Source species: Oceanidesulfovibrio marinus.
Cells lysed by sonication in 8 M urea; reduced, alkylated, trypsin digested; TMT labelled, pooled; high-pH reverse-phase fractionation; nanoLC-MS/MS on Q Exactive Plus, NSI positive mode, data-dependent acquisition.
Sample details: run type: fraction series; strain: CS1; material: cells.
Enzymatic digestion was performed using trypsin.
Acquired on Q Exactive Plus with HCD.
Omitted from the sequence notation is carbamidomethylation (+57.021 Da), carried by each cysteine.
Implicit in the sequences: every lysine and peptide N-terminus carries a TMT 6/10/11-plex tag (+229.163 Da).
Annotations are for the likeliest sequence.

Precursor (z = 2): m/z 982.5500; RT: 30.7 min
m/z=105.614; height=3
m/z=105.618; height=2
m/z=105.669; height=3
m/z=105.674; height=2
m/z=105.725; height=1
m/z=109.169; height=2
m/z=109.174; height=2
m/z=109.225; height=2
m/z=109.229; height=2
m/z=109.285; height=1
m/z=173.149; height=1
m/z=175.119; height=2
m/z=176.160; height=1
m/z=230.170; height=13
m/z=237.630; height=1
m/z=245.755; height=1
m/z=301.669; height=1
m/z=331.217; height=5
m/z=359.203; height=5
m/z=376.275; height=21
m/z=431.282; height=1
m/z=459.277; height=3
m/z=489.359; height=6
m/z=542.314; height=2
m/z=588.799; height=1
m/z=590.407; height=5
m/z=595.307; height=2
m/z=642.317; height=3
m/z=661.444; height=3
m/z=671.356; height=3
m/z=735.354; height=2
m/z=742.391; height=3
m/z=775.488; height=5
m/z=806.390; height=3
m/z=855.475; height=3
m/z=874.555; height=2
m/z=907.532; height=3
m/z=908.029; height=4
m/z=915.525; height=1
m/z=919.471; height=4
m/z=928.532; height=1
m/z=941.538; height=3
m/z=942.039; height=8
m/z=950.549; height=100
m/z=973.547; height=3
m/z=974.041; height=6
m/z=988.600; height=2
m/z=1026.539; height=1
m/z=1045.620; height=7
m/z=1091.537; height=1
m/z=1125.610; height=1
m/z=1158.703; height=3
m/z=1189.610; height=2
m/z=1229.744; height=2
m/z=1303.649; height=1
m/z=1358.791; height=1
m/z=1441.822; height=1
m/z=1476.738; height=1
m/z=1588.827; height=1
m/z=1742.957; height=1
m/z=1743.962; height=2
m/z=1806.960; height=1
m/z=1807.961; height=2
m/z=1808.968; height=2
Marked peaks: {"y1 +K": 376.28, "y2 +I": 489.36, "y3 +T": 590.41, "y4 +A": 661.44, "y5 +N": 775.49, "y6 +V": 874.56, "y7 +N": 988.60, "y8 +G": 1045.62, "y9 +L": 1158.70, "y10 +A": 1229.74, "y11 +E": 1358.79, "b1 +T": 331.22, "b2 +Q": 459.28, "b4 +M[Oxidation]E": 735.35, "b5 +A": 806.39, "b6 +L": 919.47, "b9 +GNV": 1189.61, "b10 +N": 1303.65, "b13 +ATI": 1588.83, "y12-CH4SO": 1441.82, "b3-CH4SO": 542.31, "b4-CH4SO": 671.36, "b5-CH4SO": 742.39, "b6-CH4SO": 855.48, "b8-CH4SO": 1026.54, "b9-CH4SO": 1125.61, "a2": 431.28, "parent-CH4SO(2+)": 950.55, "parent-H2O(2+)": 973.55, "parent-NH3(2+)": 974.04, "whole tag": 230.17}
Candidates:
- TQM[Oxidation]EALGNVNATIK (99%)
Modifications: oxidation on M3; Calculated monoisotopic mass: 1963.0814 Da; Cleavages seen: 13 of 13; From protein: Type I-C CRISPR-associated protein Cas8c/Csd1 (cas8c, A0ABX6NI11); Residues: 518-531; Taxon: Oceanidesulfovibrio marinus; Order not shown by the fragments: none